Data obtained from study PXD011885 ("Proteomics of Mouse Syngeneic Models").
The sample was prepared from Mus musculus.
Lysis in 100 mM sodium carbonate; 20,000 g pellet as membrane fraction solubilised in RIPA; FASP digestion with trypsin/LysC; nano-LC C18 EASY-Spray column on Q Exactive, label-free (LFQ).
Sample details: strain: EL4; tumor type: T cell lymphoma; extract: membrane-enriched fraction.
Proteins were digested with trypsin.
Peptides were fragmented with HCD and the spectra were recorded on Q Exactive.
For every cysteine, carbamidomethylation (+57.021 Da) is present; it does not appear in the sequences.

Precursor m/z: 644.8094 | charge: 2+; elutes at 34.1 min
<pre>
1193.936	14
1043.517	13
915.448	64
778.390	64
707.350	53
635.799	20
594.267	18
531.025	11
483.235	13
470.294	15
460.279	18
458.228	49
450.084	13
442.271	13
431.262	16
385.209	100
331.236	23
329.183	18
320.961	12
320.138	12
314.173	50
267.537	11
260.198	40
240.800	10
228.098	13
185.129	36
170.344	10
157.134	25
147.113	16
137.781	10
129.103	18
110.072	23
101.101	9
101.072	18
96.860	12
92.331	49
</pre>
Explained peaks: 594.267 = y(5) | 707.350 = y(6) +L | 778.390 = y(7) +A | 915.448 = y(8) +H | 458.228 = y(8)++ | 228.098 = b(3)-H2O | 635.799 = p-H2O++ | 101.072 = Q immonium | 110.072 = H immonium
Putative peptide: SSAQHALNSMSR (confidence 90%)
Modifications: none; Formula: C50H85N19O19S; Theoretical neutral mass: 1287.5990 Da; Error: +4.1 ppm; Share of listed intensity explained: 35%; Cleavages seen: 4 of 11; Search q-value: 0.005; Organism: Mus musculus; Residues whose order the peaks leave open: S1-Q4, N8-R12